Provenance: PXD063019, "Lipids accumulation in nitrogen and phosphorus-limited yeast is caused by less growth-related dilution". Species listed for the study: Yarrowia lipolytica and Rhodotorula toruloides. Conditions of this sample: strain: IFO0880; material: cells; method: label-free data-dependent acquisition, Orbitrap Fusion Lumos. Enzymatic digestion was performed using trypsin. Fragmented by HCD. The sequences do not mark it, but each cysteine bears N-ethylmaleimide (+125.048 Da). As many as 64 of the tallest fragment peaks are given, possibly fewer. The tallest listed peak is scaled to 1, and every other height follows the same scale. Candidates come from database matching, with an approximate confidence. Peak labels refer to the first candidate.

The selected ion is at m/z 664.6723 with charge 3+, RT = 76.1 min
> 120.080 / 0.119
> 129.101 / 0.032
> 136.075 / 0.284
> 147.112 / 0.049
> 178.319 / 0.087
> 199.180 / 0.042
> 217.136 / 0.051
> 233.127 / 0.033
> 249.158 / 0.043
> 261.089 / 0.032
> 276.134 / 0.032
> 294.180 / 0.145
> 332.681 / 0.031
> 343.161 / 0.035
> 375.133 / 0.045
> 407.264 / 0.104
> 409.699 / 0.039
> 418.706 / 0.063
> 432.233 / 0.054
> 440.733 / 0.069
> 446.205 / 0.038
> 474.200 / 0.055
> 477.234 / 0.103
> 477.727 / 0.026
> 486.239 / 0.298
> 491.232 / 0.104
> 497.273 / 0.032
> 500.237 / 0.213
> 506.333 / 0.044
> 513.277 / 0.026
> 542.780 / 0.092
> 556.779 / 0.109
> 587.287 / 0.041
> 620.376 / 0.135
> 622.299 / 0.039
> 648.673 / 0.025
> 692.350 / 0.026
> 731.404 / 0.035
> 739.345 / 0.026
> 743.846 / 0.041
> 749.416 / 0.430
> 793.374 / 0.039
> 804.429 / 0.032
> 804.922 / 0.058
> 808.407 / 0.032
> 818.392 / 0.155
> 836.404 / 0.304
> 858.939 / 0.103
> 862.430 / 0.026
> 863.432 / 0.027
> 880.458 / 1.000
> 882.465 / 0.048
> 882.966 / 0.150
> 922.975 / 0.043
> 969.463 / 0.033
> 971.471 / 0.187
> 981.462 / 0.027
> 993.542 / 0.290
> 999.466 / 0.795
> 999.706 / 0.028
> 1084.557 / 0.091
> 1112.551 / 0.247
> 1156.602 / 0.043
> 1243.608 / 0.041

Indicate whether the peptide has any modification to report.
Modifications to report: none.

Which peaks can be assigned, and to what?
y1 +K	147.112
y2 +F	294.180
y3 +L	407.264
y4 +V	506.333
y5 +N	620.376
y6 +E	749.416
y7 +M	880.458
y7^2+	440.733
y8 +I	993.542
y8^2+	497.273
y9 +Y	1156.602
y14^2+	858.939
y15^2+ +Q	922.975
b2 +FQ	276.134
b3 +R	432.233
b5 +PY	692.350
b7 +GS	836.404
b7^2+	418.706
b8 +Y	999.466
b8^2+	500.237
b9 +I	1112.551
b9^2+	556.779
b10^2+ +M	622.299
b12^2+ +EN	743.846
b13^2+ +V	793.374
y1-H2O	129.101
y6-H2O	731.404
y7-NH3	863.432
b7-H2O	818.392
b7-H2O^2+	409.699
b8-H2O	981.462
b8-H2O^2+	491.232
a7	808.407
a8	971.471
a9	1084.557
int(ME)	261.089
int(ENV)	343.161
int(MEN)	375.133
int(MENV)	474.200
immonium F	120.080
immonium Y	136.075

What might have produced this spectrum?
FQRPYGSYIMENVLFK
Certainty: 0.99

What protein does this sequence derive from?
RHTO0S14e03554g1_1 (RHTO0S_14e03554g, A0A061BBU3, Rhodotorula toruloides), residues 328 to 343; number of other genes with the same peptide: 2.

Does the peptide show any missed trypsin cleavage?
None.

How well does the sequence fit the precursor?
The expected m/z is 664.6731, making the error -1.2 ppm.

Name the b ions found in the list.
b2, b3, b5, b7, b8, b9, b10, b12 and b13.